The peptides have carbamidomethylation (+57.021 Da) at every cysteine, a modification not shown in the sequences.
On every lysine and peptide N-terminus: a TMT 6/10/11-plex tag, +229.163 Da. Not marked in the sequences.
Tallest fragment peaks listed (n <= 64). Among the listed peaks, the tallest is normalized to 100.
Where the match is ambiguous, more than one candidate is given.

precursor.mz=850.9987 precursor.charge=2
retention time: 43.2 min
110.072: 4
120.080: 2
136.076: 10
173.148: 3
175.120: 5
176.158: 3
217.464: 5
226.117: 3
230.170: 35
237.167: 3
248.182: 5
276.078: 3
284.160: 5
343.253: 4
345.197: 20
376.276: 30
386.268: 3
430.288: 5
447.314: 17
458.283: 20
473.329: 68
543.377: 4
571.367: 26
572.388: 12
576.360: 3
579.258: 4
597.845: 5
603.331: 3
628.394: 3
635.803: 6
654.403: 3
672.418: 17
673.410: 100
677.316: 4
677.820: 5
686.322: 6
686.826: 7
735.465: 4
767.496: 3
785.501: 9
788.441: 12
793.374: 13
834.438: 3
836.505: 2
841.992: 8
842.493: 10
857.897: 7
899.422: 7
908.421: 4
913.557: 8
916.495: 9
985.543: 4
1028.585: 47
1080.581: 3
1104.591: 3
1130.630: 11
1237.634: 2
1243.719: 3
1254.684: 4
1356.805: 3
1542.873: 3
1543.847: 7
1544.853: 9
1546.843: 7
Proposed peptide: DLITLQDPEAK, secure, 99%
Modified residues: only the fixed ones
Precursor mass error: +3.9 ppm
Backbone bonds with an ion: 10 of 10
Protein: NADH-cytochrome b5 reductase 2 (Cyb5r2, Q6AY12)
Protein positions: 7-17
Residues the ladder does not order: none
Fragment ions: y1+ +K 376.276 | y2+ +A 447.314 | y3+ +E 576.360 | y4+ +P 673.410 | y5+ +D 788.441 | y6+ +Q 916.495 | y8+ +TL 1130.630 | y9+ +I 1243.719 | y10+ +L 1356.805 | b1+ +D 345.197 | b2+ +L 458.283 | b3+ +I 571.367 | b4+ +T 672.418 | b5+ +L 785.501 | b6+ +Q 913.557 | b7+ +D 1028.585 | b9+ +PE 1254.684 | b4-H2O+ 654.403 | b5-H2O+ 767.496 | a2+ 430.288 | a3+ 543.377 | parent-H2O++ 841.992 | parent-NH3++ 842.493 | tag ion 230.170

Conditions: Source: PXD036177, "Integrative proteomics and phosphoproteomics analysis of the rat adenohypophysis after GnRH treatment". Species: Rattus norvegicus. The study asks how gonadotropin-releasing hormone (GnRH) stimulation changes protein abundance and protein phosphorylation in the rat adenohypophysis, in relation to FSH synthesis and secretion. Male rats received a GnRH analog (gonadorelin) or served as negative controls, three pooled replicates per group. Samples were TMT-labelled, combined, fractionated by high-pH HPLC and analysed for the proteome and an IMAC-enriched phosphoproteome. Recorded for this sample: material: adenohypophysis; multiplexed conditions: negative control and GnRH (gonadorelin) treated. Cleaved with trypsin. Fragmentation by HCD; spectra measured on Q Exactive HF.